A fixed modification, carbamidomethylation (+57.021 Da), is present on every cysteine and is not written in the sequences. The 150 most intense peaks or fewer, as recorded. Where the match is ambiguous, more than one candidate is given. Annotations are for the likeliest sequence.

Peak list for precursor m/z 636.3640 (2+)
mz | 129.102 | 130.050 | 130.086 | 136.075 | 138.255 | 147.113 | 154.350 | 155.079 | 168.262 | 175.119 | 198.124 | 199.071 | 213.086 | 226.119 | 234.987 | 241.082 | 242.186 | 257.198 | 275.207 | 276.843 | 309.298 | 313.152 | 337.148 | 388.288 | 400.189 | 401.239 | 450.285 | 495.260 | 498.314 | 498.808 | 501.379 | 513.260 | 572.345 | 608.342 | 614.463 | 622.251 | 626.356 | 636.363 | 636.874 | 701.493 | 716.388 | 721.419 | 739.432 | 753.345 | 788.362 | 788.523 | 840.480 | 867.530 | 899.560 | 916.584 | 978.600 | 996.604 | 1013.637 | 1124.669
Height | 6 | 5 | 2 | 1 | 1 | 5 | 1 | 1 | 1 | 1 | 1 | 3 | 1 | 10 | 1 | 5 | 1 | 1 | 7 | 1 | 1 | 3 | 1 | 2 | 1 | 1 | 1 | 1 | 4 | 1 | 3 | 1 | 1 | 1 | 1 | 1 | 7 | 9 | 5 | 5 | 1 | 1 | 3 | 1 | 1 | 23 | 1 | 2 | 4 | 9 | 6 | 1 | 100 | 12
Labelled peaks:
mz,ion
147.11,y1 +K
275.21,y2 +K
388.29,y3 +L
501.38,y4 +L
614.46,y5 +L
701.49,y6 +S
788.52,y7 +S
916.58,y8 +Q
1013.64,y9 +P
130.05,b1 +(ac)-S
129.10,y1-H2O
130.09,y1-NH3
257.20,y2-H2O
899.56,y8-NH3
450.29,y8-NH3^2+
996.60,y9-NH3
498.31,y9-H2O^2+
498.81,y9-NH3^2+
1124.67,y10-H2O
241.08,b2-H2O
753.35,b7-H2O
636.36,parent^2+
198.12,int(PQ-CO)
226.12,int(PQ)
242.19,int(LK)
313.15,int(PQS)
401.24,int(SSLL)
626.36,int(PQSSLL)
Best match: (ac)-SEPQSSLLLKK
Confidence in the match: 0.99
Calculated monoisotopic mass: 1270.7133 Da
Matched intensity: 87%
Bonds covered: 10 of 10

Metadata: Species in the dataset: Spodoptera frugiperda and Trichoplusia ni. Sample details: strain: High Five; material: cells; extract: tryptic peptides, high pH reversed-phase prefractionated; method: MaxQuant Andromeda peak list, HCD FTMS. Digestion was done with trypsin. Where isotope peaks gave a fragment's charge, it was converted to its singly charged m/z.